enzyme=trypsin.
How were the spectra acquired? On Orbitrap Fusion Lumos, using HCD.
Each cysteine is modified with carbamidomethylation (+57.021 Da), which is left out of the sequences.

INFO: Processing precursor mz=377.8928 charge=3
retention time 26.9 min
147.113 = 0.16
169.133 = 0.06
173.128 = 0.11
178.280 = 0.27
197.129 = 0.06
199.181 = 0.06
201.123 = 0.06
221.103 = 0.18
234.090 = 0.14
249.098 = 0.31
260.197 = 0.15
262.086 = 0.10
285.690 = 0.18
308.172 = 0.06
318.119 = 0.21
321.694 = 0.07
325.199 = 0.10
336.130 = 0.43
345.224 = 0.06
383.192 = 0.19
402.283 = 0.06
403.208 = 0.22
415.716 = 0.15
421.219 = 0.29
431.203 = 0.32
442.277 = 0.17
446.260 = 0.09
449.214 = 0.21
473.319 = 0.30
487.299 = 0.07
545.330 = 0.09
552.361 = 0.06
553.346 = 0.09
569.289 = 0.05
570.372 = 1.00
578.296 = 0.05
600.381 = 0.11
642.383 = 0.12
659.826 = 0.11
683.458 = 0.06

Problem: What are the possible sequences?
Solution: {"(pyro)-QHSILPARVK": "almost certain, 99%"}

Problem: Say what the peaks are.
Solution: 147.113 is y1, 173.128 is int SI-CO, 201.123 is int SI, 221.103 is a2, 249.098 is b2, 285.690 is y5^2, 318.119 is b3-H2O, 325.199 is int PAR, 336.130 is b3, 402.283 is y3, 421.219 is a4, 431.203 is b4-H2O, 449.214 is b4, 473.319 is y4, 553.346 is y5-NH3, 570.372 is y5, 683.458 is y6

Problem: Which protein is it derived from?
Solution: E3 ubiquitin-protein ligase MYCBP2 (MYCBP2, O75592, Homo sapiens), residues 3487 to 3496 (not unique: other genes encoding it, 1).

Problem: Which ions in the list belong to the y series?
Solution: y1, y3, y4, y5 and y6.